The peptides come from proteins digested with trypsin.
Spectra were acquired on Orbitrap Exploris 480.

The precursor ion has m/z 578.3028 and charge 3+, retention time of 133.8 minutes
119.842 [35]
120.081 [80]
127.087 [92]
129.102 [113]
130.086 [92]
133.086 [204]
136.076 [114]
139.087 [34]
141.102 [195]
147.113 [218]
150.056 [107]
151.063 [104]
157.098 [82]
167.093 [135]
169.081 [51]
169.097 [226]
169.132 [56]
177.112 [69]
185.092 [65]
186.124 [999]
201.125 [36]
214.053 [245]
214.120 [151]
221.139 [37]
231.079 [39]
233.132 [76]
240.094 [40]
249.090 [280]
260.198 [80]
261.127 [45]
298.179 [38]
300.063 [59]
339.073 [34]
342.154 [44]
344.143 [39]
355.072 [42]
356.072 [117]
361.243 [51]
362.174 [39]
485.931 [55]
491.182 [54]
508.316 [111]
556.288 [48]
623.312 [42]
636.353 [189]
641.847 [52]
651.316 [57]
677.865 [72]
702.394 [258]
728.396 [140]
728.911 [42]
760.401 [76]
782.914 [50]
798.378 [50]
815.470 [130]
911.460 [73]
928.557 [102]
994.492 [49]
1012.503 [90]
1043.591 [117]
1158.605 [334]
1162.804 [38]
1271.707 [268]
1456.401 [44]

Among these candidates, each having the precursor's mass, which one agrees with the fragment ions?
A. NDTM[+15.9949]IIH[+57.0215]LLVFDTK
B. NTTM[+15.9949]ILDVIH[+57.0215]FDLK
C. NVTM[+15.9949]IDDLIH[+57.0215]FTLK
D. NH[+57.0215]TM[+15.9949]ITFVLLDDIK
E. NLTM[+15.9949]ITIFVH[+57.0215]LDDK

NVTM[+15.9949]IDDLIH[+57.0215]FTLK, choice C. Matching b and y ions: 1 for A, 2 for B, 13 for C, 2 for D and 1 for E.

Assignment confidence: 90%
Ion assignments: 147.113 y(1); 260.198 y(2); 361.243 y(3); 508.316 y(4); 702.394 y(5); 815.470 y(6); 928.557 y(7); 1043.591 y(8); 1158.605 y(9); 1271.707 y(10); 636.353 y(10)²⁺; 760.401 y(12)²⁺; 214.120 b(2); 129.102 y(1)-H2O; 130.086 y(1)-NH3; 728.396 y(12)-CH4SO²⁺; 186.124 a(2); 201.125 internal-VT; 231.079 internal-TM[+15.9949]-H2O; 233.132 internal-M[+15.9949]I-CO; 249.090 internal-TM[+15.9949]; 261.127 internal-M[+15.9949]I; 342.154 internal-H[+57.0215]F; 344.143 internal-IDD; 362.174 internal-TM[+15.9949]I; 491.182 internal-M[+15.9949]IDD; 556.288 internal-IH[+57.0215]FT; 120.081 imm. F